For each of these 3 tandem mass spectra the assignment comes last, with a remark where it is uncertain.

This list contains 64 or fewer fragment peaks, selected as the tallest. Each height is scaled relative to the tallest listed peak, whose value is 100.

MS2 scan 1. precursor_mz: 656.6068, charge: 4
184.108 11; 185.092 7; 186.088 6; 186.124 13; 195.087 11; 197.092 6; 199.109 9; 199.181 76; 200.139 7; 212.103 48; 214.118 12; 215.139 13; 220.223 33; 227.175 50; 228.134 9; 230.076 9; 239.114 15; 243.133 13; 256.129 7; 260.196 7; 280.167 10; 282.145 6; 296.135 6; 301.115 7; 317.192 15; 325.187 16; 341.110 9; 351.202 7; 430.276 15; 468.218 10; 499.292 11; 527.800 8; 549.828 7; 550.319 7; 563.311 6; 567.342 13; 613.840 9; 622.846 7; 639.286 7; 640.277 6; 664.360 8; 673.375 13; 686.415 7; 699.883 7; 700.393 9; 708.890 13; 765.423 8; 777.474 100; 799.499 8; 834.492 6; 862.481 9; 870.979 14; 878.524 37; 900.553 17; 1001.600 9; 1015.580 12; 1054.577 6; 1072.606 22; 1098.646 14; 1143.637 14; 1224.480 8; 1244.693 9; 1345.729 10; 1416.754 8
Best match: LLLENNANPNLATTAGHTPLHIAAR with an M+1 precursor
Certainty: speculative, 25%
Other possibilities: LLLENN(deam)ANPNLATTAGHTPLHIAAR (speculative, 20%); LLLEN(deam)NANPNLATTAGHTPLHIAAR (speculative, 20%); LLLENNAN(deam)PNLATTAGHTPLHIAAR (speculative, 20%)
Neutral mass: 2622.398 Da (M+1 peak)
Fragment assignments (best match): {"184.108": "internal NP-CO", "186.088": "internal NA", "195.087": "internal GH", "199.109": "internal TP", "199.181": "a2", "200.139": "internal NL-CO", "212.103": "internal NP", "215.139": "internal LE-CO", "227.175": "b2", "228.134": "internal NL", "239.114": "internal HT", "243.133": "internal LE", "296.135": "internal GHT", "317.192": "y3", "325.187": "internal PNL", "430.276": "y4", "499.292": "y9-H2O^2", "527.800": "y10-H2O^2", "550.319": "y5-NH3", "563.311": "y11-H2O^2", "567.342": "y5", "613.840": "y12-H2O^2", "622.846": "y12^2", "664.360": "y13-H2O^2", "673.375": "y13^2", "699.883": "y14-H2O^2", "708.890": "y14^2", "765.423": "y15^2", "777.474": "y7", "862.481": "y17-NH3^2", "870.979": "y17^2", "878.524": "y8", "1015.580": "y9", "1054.577": "y10-H2O", "1072.606": "y10", "1143.637": "y11", "1244.693": "y12", "1345.729": "y13", "1416.754": "y14"}

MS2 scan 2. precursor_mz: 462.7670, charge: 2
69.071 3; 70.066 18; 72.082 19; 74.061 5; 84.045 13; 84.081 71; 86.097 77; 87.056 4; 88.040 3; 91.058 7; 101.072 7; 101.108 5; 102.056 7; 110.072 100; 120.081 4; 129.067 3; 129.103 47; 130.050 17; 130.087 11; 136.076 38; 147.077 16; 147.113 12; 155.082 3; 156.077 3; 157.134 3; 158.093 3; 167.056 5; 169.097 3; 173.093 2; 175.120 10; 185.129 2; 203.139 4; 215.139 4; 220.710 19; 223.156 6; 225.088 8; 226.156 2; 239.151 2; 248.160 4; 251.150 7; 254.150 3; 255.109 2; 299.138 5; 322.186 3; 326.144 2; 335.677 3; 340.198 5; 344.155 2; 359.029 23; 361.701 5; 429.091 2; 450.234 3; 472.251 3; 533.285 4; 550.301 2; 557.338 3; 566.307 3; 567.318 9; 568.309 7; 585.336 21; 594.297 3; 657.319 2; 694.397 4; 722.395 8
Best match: unknown
Neutral mass: 923.519 Da

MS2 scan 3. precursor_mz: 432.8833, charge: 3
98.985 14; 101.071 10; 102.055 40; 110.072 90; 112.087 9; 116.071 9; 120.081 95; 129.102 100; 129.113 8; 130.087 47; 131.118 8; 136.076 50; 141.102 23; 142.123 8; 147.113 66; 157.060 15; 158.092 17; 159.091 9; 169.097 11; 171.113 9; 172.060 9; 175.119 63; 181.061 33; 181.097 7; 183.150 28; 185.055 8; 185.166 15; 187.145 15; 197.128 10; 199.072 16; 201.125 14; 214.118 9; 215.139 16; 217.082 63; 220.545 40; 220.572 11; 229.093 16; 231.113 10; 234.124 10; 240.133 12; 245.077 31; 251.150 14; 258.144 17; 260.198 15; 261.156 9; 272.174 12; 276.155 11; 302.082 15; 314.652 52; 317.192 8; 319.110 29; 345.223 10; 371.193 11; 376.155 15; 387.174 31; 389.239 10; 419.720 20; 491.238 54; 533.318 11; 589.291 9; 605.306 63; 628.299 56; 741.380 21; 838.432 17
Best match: DELTPLHC(pam)AAR
Certainty: fair, 75%
Neutral mass: 1295.628 Da
Fragment assignments: {"102.055": "Imm-E", "110.072": "Imm-H", "112.087": "Imm-R-NH3", "129.113": "Imm-R", "158.092": "y1-NH3", "175.119": "y1", "217.082": "a2", "245.077": "b2", "314.652": "y5^2", "317.192": "y3", "371.193": "y6^2", "419.720": "y7^2", "491.238": "y4", "628.299": "y5", "741.380": "y6", "838.432": "y7"}

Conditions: Proteolysis was carried out with trypsin. Data were collected with HCD fragmentation on Q Exactive HF.